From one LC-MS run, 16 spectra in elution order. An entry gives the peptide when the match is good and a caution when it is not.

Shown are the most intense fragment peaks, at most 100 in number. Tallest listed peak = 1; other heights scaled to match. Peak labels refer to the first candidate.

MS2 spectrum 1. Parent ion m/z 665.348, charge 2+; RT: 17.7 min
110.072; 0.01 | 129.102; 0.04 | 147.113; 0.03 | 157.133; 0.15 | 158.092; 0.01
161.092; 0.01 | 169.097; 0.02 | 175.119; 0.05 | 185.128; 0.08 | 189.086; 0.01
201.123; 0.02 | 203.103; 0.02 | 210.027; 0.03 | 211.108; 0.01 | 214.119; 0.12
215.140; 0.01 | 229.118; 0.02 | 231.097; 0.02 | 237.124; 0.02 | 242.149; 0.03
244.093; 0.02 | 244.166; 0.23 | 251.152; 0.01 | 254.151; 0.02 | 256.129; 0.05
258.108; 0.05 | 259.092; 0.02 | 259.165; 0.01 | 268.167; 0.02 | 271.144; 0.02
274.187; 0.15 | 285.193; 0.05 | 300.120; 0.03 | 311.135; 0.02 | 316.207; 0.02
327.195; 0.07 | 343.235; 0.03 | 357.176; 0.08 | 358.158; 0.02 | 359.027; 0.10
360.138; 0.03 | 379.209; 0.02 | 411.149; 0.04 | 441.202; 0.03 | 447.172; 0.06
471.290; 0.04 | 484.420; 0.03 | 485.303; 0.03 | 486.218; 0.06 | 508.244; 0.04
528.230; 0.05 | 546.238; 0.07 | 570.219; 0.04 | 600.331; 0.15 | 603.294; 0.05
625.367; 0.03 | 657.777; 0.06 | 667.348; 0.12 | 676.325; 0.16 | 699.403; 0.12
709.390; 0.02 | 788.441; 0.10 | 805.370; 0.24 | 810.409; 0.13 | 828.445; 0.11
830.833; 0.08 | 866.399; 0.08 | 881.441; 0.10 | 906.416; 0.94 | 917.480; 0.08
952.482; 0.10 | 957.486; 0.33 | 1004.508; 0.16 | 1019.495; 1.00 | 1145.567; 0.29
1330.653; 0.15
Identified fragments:
- 147.113: y1
- 244.166: y2
- 343.235: y3
- 471.290: y4
- 600.331: y5
- 699.403: y6
- 828.445: y7
- 957.486: y8
- 1145.567: y10
- 185.128: b2
- 129.102: y1-H2O
- 254.151: b3-H2O
- 157.133: a2
- 357.176: internal-VEQ
- 358.158: internal-EEV
- 360.138: internal-TEE
- 447.172: internal-STEE
- 486.218: internal-EVEQ
Shortlist:
  ALSTEEVEQVPK	very high, 99%
Explained intensity: 27% | Observed mass: 1328.681 Da | Stretches of unproven order: A1-L2, S3-T4

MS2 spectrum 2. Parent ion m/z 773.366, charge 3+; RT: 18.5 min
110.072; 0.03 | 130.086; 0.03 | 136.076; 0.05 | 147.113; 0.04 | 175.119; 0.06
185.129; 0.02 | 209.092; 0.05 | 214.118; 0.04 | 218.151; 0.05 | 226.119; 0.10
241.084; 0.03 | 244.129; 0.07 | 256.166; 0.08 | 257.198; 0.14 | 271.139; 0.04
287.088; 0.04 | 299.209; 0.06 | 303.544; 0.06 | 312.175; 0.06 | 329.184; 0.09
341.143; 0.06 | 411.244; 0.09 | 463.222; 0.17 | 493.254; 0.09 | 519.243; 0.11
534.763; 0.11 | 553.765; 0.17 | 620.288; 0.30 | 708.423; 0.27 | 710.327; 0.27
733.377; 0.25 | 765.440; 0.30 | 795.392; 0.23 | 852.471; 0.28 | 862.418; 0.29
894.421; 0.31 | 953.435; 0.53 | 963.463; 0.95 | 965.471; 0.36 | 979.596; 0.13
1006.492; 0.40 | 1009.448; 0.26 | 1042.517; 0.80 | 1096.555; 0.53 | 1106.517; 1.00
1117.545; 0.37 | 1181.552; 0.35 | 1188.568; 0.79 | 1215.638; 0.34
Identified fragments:
- 147.113: y1
- 218.151: y2
- 519.243: y5
- 620.288: y6
- 733.377: y7
- 862.418: y8
- 963.463: y9
- 1181.552: y11
- 244.129: b2
- 953.435: b9
- 130.086: y1-NH3
- 329.184: y3-H2O
- 1117.545: y11-CH4SO
- 226.119: b2-H2O
- 341.143: b4-NH3
- 271.139: b6-NH3^2+
- 256.166: internal-LAA
- 110.072: imm H
Shortlist:
  DKGGLSEEHLAAM(ox)TEITGDEAK	high, 90%
Explained intensity: 33% | Observed mass: 2317.076 Da | Stretches of unproven order: D1-K2, G3-H9, L10-A11, A12-M13, G18-E20

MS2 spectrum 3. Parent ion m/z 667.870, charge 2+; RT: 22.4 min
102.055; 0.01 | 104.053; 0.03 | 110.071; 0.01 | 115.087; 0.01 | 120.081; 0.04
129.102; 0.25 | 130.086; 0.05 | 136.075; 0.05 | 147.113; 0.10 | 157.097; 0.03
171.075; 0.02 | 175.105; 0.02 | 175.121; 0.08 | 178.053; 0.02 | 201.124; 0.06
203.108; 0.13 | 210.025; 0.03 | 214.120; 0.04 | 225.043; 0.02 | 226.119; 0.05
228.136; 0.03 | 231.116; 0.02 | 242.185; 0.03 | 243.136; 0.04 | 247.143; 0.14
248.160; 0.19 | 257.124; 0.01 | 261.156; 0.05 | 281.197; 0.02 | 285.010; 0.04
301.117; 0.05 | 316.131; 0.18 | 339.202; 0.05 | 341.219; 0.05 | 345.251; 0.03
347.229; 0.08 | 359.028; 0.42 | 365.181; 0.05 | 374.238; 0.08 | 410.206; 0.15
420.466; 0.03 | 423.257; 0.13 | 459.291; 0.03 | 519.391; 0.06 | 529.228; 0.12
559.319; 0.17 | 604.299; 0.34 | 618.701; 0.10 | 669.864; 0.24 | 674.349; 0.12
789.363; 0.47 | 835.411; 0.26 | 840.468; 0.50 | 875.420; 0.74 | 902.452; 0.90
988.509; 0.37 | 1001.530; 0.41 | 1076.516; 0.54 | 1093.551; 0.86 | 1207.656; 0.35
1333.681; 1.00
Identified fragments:
- 147.113: y1
- 248.160: y2
- 347.229: y3
- 1093.551: y9
- 242.185: b2
- 875.420: b7
- 988.509: b8
- 129.102: y1-H2O
- 130.086: y1-NH3
- 1076.516: y9-NH3
- 102.055: imm E
- 120.081: imm F
Shortlist:
  KLEEFNNLVTK	very high, 98%
Explained intensity: 31% | Observed mass: 1333.725 Da | Stretches of unproven order: K1-L2, E3-N7
Looks chimeric with: TTMVLDDGQLNK (2+, m/z 667.83): y2 261.156, y3 374.238, y5 559.319, y6 674.349, y8 902.452, y9 1001.530

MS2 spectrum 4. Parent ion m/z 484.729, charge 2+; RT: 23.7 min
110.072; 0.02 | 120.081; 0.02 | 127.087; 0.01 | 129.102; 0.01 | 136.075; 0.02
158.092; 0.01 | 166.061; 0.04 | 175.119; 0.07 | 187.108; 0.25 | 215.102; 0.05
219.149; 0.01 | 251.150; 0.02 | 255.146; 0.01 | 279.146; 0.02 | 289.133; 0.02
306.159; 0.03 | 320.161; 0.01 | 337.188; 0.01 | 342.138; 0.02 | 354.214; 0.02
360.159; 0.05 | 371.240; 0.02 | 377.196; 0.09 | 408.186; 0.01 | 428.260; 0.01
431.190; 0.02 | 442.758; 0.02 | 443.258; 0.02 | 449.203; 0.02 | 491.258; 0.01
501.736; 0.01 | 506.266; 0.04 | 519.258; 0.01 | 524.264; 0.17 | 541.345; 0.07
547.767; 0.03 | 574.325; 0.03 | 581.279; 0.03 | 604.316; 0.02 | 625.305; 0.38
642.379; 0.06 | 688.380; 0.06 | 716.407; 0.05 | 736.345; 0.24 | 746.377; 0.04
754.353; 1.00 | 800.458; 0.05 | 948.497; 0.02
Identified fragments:
- 175.119: y1
- 306.159: y2
- 377.196: y3
- 524.264: y4
- 754.353: y6
- 215.102: b2
- 158.092: y1-NH3
- 289.133: y2-NH3
- 736.345: y6-H2O
- 187.108: a2
- 320.161: internal-TFA
- 449.203: internal-ETFA
- 120.081: imm F
Shortlist:
  DVETFAMR	very high, 99%
Explained intensity: 61% | Observed mass: 967.443 Da | Stretches of unproven order: D1-V2, E3-T4

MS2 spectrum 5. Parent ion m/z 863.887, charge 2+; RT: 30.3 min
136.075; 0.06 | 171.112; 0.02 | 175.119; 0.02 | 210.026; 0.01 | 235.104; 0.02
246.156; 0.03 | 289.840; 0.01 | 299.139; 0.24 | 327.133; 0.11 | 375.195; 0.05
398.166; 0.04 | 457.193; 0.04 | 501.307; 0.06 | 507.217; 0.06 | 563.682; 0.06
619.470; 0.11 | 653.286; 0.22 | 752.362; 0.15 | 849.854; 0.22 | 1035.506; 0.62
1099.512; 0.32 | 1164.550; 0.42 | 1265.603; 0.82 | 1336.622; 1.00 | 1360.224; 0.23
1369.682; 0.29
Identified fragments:
- 175.119: y1
- 246.156: y2
- 375.195: y3
- 653.286: y5
- 752.362: y6
- 1099.512: y9
- 327.133: b2
- 398.166: b3
- 1035.506: y9-CH4SO
- 1164.550: y10-CH4SO
- 1265.603: y11-CH4SO
- 299.139: a2
- 136.075: imm Y
Shortlist:
  YYATESM(ox)LVYDEAR	very high, 99%
Explained intensity: 59% | Observed mass: 1725.759 Da | Stretches of unproven order: T4-E5, S6-L8, Y10-D11

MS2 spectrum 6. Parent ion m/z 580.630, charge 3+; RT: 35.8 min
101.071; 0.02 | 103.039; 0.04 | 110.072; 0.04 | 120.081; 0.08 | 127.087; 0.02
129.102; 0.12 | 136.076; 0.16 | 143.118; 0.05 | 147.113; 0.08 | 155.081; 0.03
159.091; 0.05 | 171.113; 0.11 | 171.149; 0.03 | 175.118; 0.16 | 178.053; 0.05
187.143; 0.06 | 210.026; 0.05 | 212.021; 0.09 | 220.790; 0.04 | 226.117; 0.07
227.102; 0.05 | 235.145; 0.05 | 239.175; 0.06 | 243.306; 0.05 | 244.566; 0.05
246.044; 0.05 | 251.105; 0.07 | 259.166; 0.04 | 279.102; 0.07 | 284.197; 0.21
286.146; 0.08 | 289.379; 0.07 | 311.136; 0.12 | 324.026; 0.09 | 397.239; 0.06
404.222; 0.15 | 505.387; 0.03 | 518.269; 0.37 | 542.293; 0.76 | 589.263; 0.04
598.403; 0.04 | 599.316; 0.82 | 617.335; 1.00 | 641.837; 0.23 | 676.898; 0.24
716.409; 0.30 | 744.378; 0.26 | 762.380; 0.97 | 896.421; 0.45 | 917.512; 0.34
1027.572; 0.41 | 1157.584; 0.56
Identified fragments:
- 175.118: y1
- 404.222: y3
- 518.269: y4
- 617.335: y5
- 716.409: y6
- 896.421: b7
- 286.146: y2-NH3
- 599.316: y5-H2O
- 226.117: b2-NH3
- 101.071: imm Q
- 120.081: imm F
- 136.076: imm Y
Shortlist:
  KNLFDYDQVVNTQR	high, 90%
Explained intensity: 39% | Observed mass: 1738.868 Da | Stretches of unproven order: K1-D7, T12-Q13

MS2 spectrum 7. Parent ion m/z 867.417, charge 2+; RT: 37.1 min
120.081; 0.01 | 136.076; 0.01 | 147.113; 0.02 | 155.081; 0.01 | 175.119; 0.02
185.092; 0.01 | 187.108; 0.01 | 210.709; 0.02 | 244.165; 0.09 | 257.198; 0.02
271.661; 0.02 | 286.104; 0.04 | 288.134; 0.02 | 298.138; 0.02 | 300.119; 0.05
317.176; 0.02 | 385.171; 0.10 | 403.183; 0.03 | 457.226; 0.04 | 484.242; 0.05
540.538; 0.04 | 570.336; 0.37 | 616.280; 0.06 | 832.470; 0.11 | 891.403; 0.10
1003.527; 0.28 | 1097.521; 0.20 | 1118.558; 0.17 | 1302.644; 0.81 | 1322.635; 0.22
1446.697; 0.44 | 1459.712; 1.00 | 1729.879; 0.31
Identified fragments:
- 175.119: y1
- 570.336: y5
- 832.470: y7
- 1003.527: y9
- 1118.558: y10
- 1302.644: y12
- 1446.697: y14
- 288.134: b2
- 185.092: internal-SP
- 300.119: internal-PSD
- 136.076: imm Y
Shortlist:
  WTGSPSDGNYVPQLGR	high, 90%
Explained intensity: 49% | Observed mass: 1732.819 Da | Stretches of unproven order: W1-T2, G3-S4, P5-S6, G8-N9, Y10-V11, P12-G15

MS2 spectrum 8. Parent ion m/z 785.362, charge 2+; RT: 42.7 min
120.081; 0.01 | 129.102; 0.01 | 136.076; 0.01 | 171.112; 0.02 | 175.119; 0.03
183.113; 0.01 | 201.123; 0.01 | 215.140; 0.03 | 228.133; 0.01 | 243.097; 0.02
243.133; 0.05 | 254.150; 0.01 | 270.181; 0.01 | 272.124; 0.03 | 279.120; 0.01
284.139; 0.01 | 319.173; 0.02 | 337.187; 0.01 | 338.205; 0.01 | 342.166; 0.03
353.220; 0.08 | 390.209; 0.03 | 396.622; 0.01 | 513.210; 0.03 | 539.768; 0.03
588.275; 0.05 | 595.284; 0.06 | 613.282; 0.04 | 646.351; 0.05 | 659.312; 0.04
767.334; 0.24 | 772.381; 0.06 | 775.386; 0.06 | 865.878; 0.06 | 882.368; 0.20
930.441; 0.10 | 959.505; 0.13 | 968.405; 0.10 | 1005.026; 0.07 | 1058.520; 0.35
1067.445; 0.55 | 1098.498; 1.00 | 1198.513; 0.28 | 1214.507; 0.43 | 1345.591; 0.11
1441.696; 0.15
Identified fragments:
- 175.119: y1
- 595.284: y5
- 767.334: y7
- 882.368: y8
- 1067.445: y10
- 1214.507: y11
- 243.133: b2
- 338.205: b3-H2O
- 215.140: a2
- 120.081: imm F
Shortlist:
  EIIFGQDGDFSEGR	very high, 99%
Explained intensity: 35% | Observed mass: 1568.709 Da | Stretches of unproven order: E1-I2, G5-Q6, G8-D9, F10-G13

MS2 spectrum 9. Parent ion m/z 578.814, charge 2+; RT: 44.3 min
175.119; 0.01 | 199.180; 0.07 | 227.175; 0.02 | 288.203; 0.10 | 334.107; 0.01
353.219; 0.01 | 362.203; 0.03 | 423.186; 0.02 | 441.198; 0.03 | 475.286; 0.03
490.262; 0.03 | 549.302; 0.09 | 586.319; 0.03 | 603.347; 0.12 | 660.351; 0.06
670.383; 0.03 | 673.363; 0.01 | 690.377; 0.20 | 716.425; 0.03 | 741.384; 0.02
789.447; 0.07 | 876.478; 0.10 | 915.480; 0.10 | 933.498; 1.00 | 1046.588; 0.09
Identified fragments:
- 362.203: y4
- 475.286: y5
- 603.347: y6
- 716.425: y7
- 441.198: b4
- 586.319: y6-NH3
- 915.480: y9-NH3
- 423.186: b4-H2O
Shortlist:
  (pyro)-QLDTIQLSGAK	high, 90%
Explained intensity: 17% | Observed mass: 1155.613 Da | Stretches of unproven order: Q1-T4, S8-K11

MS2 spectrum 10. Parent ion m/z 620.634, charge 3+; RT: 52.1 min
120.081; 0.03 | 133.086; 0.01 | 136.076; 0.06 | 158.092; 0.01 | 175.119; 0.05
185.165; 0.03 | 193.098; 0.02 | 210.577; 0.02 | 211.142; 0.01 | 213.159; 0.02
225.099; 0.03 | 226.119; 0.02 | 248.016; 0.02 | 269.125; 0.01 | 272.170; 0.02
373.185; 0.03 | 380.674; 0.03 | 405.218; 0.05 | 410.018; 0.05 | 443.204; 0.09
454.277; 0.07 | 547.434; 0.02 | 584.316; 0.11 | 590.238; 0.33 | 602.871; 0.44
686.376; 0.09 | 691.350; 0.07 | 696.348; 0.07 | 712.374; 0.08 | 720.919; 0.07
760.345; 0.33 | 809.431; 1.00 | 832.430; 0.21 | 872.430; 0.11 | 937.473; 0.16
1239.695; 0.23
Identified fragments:
- 175.119: y1
- 584.316: y4
- 712.374: y5
- 809.431: y6
- 405.218: y6^2+
- 937.473: y7
- 225.099: b2
- 443.204: b4
- 590.238: b5
- 760.345: b7
- 380.674: b7^2+
- 158.092: y1-NH3
- 696.348: b7-CH4SO
- 226.119: internal-QP
- 373.185: internal-PQF
- 120.081: imm F
- 136.076: imm Y
Shortlist:
  HSAFM(ox)IGYQPQFYVR	very high, 99%
Explained intensity: 62% | Observed mass: 1858.880 Da | Stretches of unproven order: H1-S2, A3-F4, I6-G7, F12-V14

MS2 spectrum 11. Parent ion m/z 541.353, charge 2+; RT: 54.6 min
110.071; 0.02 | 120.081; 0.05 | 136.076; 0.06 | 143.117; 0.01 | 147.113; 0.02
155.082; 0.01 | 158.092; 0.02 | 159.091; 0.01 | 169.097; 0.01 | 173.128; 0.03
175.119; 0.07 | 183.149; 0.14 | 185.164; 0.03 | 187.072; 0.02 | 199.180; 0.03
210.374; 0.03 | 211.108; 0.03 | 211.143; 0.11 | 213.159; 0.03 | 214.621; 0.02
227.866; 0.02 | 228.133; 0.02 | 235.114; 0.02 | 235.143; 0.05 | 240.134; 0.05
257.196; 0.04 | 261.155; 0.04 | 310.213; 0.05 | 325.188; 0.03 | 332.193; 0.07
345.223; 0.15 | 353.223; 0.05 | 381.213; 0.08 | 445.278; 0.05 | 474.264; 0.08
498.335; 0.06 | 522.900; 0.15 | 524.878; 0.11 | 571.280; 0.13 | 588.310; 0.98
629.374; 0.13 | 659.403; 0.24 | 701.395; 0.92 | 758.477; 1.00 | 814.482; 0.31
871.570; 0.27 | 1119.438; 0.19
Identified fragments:
- 147.113: y1
- 261.155: y2
- 332.193: y3
- 445.278: y4
- 659.403: y6
- 758.477: y7
- 871.570: y8
- 211.143: b2
- 183.149: a2
- 310.213: internal-PIV
Shortlist:
  IPIVLTLANK	very high, 99%
Explained intensity: 33% | Observed mass: 1080.691 Da | Stretches of unproven order: I1-P2, L5-T6

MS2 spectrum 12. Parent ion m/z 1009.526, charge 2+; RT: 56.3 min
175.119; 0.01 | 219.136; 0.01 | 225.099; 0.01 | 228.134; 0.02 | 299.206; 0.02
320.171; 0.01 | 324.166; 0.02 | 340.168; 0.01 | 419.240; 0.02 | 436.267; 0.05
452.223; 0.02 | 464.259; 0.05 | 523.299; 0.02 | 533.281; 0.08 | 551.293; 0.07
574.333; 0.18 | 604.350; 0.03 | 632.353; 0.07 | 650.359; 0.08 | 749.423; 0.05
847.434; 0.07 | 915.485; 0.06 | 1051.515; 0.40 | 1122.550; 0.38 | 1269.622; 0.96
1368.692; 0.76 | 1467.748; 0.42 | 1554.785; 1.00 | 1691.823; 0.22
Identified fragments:
- 175.119: y1
- 574.333: y5
- 847.434: y8
- 1051.515: y10
- 1122.550: y11
- 1269.622: y12
- 1368.692: y13
- 1467.748: y14
- 1554.785: y15
- 1691.823: y16
- 228.134: b3
- 464.259: b5
- 551.293: b6
- 650.359: b7
- 749.423: b8
- 533.281: b6-H2O
- 632.353: b7-H2O
- 436.267: a5
- 523.299: a6
- 225.099: internal-HS
- 324.166: internal-VHS
Shortlist:
  VGAVHSVVFAGFSADSLAQR	very high, 99%
Explained intensity: 96% | Observed mass: 2017.037 Da | Stretches of unproven order: V1-A3, G11-F12, S13-D15, S16-Q19

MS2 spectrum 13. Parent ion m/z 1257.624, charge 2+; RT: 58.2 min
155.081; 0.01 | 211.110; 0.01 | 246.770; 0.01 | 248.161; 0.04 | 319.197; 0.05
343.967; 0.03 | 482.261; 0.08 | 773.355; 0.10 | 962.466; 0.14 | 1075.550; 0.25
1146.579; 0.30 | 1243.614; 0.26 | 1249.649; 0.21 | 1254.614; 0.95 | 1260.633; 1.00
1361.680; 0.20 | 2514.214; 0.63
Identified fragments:
- 248.161: y2
- 319.197: y3
- 482.261: y4
- 1254.614: y12
- 155.081: b2
- 962.466: b9
- 1075.550: b10
- 1146.579: b11
- 1260.633: b12
- 1243.614: b12-NH3
Shortlist:
  GPLQNLSDHLANPGTNNAFAYATK	high, 90%
Explained intensity: 72% | Observed mass: 2513.233 Da | Stretches of unproven order: G1-P2, L3-H9, P13-A20, T23-K24

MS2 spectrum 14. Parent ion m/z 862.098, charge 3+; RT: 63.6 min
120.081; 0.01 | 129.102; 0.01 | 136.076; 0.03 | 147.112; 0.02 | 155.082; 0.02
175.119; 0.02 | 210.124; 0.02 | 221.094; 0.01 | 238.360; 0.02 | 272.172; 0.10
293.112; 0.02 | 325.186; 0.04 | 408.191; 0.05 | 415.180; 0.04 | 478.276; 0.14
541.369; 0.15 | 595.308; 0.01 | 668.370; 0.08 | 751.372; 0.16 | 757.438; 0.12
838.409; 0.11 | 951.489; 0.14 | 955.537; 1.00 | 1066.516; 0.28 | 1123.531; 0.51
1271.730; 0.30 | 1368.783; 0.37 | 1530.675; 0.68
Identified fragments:
- 147.112: y1
- 541.369: y5
- 757.438: y7
- 955.537: y9
- 478.276: y9^2+
- 751.372: b7
- 838.409: b8
- 951.489: b9
- 1066.516: b10
- 1123.531: b11
- 1530.675: b14
- 129.102: y1-H2O
- 221.094: internal-GY
- 293.112: internal-YE
- 415.180: internal-PTSE
- 136.076: imm Y
Shortlist:
  (pyro)-QTDRPAVSIDGYEDVPTSEPALLK	high, 90%
Explained intensity: 77% | Observed mass: 2583.272 Da | Stretches of unproven order: Q1-V7, Y12-D14, P16-T17, S18-E19, P20-L23

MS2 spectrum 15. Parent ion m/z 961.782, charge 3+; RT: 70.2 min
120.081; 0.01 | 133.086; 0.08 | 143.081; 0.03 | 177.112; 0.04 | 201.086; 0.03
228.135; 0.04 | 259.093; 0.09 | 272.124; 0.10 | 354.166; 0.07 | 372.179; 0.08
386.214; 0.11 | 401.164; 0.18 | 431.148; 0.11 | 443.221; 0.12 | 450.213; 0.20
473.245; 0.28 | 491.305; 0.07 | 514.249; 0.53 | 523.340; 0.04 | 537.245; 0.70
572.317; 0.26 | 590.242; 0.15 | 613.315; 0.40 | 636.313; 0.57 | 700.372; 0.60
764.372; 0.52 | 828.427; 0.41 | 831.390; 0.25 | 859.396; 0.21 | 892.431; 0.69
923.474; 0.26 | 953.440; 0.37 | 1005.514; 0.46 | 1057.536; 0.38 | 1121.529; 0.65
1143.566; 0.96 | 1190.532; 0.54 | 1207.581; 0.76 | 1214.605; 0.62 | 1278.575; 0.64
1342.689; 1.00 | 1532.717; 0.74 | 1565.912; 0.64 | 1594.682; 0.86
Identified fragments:
- 450.213: y4
- 537.245: y5
- 636.313: y6
- 764.372: y7
- 892.431: y8
- 1005.514: y9
- 1207.581: y11
- 143.081: b2
- 272.124: b3
- 401.164: b4
- 514.249: b5
- 613.315: b6
- 386.214: y4-CH4SO
- 473.245: y5-CH4SO
- 572.317: y6-CH4SO
- 700.372: y7-CH4SO
- 828.427: y8-CH4SO
- 1214.605: y12-CH4SO
- 354.166: internal-EEL-H2O
- 372.179: internal-EEL
- 120.081: imm F
Shortlist:
  AAEELVFGEDEVTSGAASDLQQVSGM(ox)AR	high, 90%
Explained intensity: 48% | Observed mass: 2882.324 Da | Stretches of unproven order: F7-A17, S18-D19, G25-R28

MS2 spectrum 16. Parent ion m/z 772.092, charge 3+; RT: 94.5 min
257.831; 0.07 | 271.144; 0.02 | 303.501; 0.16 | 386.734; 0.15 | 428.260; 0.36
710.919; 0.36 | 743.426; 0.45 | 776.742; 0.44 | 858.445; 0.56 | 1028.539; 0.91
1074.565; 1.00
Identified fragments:
- 428.260: y4
- 743.426: y7
- 858.445: y8
- 1028.539: y10
- 1074.565: b10
Shortlist:
  RSVYEPLATGLVAVDAMIPVGR	low, 60%
Observed mass: 2313.254 Da

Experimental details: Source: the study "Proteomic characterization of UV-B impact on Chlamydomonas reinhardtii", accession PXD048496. The origin of the sample is Chlamydomonas reinhardtii. enzyme=trypsin. Spectra were acquired on Q Exactive HF.